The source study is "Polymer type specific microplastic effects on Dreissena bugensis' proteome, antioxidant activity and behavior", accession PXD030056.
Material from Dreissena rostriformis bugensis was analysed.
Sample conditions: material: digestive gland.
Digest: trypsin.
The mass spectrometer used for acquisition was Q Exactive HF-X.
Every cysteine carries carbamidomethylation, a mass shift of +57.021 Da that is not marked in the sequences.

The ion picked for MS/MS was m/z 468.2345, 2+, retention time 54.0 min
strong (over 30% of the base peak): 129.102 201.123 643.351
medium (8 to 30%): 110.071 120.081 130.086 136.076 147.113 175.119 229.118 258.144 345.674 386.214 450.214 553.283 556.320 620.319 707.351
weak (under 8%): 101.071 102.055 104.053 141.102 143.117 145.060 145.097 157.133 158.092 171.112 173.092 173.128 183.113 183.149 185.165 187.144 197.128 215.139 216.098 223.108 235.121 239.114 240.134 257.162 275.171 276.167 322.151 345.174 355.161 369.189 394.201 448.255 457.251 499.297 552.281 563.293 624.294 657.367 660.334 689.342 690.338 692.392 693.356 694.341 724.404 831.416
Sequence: DLSGLQM[Oxidation]R
Conf.: very high
Molecular formula: C37H66N12O14S; Calculated monoisotopic mass: 934.4542 Da; Mass error: +0.2 ppm; Cleavages seen: 6 of 7; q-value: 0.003
Peak annotations: a2 at 201.12, y6-CH4SO at 643.35, y6 at 707.35, y5-CH4SO at 556.32, b2 at 229.12, y1 at 175.12, y3-CH4SO at 386.21, y3 at 450.21, y5 at 620.32, LSG internal at 258.14, LSG-H2O internal at 240.13, immonium Q at 101.07, y6-H2O at 689.34, y6-H2O 2+ at 345.17, y4-CH4SO at 499.30, y4 at 563.29, b4-H2O at 355.16, immonium M at 104.05, y1-NH3 at 158.09, y2 at 322.15